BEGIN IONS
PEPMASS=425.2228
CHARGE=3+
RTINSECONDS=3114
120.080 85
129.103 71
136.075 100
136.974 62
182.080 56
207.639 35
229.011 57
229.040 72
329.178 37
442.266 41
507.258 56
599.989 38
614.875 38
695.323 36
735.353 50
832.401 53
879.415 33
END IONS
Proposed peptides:
  KEAIPSRFYY (highly likely, 90%)
Theoretical neutral mass: 1272.6503 Da | Precursor error: -2.9 ppm | Share of listed intensity explained: 46% | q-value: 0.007 | From protein: Glycerophosphocholine cholinephosphodiesterase ENPP6 (ENPP6, Q6UWR7) | Protein positions: 301-310 | Neutral mass: 1272.647 Da | Order not fixed by the main ion series: K1-A3, S6-Y9
Interpreted peaks: immonium F 120.080; immonium Y 136.075; y1+ 182.080; b3+ 329.178; b4+ 442.266; y5+ 735.353; y6+ 832.401

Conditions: Sample: Homo sapiens. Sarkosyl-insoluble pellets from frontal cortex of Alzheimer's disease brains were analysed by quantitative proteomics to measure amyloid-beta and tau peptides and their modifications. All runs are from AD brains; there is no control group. The sample: material: frontal cortex; clinical group: Alzheimer's disease. Digestion was done with Lys-N. Acquisition details: instrument Orbitrap Eclipse, fragmentation HCD.